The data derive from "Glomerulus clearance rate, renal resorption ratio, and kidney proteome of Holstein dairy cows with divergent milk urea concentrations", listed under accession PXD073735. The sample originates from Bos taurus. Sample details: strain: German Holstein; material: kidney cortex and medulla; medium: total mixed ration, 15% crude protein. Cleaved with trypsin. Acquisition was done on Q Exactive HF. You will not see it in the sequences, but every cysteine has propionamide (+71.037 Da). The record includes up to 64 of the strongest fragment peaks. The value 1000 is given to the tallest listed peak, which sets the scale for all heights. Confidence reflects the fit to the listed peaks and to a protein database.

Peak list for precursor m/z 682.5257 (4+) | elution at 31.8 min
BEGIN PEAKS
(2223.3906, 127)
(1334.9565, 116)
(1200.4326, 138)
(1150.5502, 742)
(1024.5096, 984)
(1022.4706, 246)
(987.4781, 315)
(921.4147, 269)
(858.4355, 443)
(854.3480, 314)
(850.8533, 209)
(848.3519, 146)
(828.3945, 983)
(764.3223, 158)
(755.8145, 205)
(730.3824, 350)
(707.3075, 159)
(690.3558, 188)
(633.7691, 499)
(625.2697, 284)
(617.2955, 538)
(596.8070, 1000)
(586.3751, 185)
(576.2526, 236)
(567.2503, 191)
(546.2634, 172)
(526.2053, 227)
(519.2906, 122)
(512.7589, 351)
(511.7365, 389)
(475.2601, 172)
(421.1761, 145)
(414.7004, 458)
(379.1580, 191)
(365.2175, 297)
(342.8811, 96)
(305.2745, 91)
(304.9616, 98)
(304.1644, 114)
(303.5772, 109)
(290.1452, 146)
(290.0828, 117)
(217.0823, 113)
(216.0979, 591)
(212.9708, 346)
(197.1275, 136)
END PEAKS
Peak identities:
633.77  y11++
511.74  y9++
854.35  b7
625.27  b5
921.41  y8
1022.47  y9
576.25  y10++
526.21  b4
755.81  y13-NH3++
567.25  y10-H2O++
690.36  y6
475.26  y4
707.31  y12++
764.32  y13++
290.15  y2
1200.43  b10
Candidate: VCDHVNDCGDNFDETGCNTGKDR, 99%
Modifications: only the fixed ones
Calculated monoisotopic mass: 2726.0755 Da
Mass error: -0.7 ppm
Bonds covered: 12 of 22
Taxon: Bos taurus